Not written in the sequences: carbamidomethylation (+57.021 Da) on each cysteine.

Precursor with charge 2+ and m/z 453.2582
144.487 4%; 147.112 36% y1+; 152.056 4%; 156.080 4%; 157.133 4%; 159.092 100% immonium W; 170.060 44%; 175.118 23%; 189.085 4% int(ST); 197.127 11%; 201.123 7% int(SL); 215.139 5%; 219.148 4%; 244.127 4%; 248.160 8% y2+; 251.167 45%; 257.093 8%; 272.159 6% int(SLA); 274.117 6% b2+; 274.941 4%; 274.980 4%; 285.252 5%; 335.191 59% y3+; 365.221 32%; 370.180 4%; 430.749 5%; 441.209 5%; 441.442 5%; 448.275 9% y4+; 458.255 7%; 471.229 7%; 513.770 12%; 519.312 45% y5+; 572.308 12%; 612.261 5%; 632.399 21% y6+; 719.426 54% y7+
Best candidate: WSLAISTK
Assignment confidence: confident
Close rivals: none
PTMs: none
Molecular formula: C42H68N10O12
Monoisotopic mass: 904.5018 Da
Mass error: +0.0 ppm
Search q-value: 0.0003
Observed mass: 904.502 Da
Residues whose order the peaks leave open: none

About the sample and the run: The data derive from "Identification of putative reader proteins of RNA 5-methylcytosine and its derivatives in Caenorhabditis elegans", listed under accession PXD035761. The sample derives from Caenorhabditis elegans. Proteolysis was carried out with trypsin. Spectrometer: Q Exactive. Multiply charged fragments may be listed at their singly charged m/z, since the data were charge-deconvoluted.